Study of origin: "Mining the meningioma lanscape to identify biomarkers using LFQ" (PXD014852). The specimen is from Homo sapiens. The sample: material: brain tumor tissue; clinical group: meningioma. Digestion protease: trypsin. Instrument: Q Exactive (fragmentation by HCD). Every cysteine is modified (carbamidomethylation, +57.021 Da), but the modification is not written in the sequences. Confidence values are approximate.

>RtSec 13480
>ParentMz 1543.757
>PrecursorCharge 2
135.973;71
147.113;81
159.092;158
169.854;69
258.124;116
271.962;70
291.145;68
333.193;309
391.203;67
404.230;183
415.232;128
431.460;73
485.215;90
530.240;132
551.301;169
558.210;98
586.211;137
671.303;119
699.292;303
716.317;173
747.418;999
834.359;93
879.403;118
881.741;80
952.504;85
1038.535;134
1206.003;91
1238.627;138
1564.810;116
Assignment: WAACNIYSTLNEVAAALAESGFPVFAWK, probable, 90%
Mods: only the fixed ones
Theoretical neutral mass: 3085.5008 Da
Intensity explained: 70%
Organism: Homo sapiens
Precursor neutral mass: 3085.499 Da
Fragment ions:
mz,ion
147.113,y1
159.092,imm. W
258.124,b2
333.193,y2
404.230,y3
415.232,internal PVFA
551.301,y4
586.211,b5-NH3
699.292,b6-NH3
716.317,b6
747.418,y6
1038.535,y9
1238.627,y11
1564.810,y15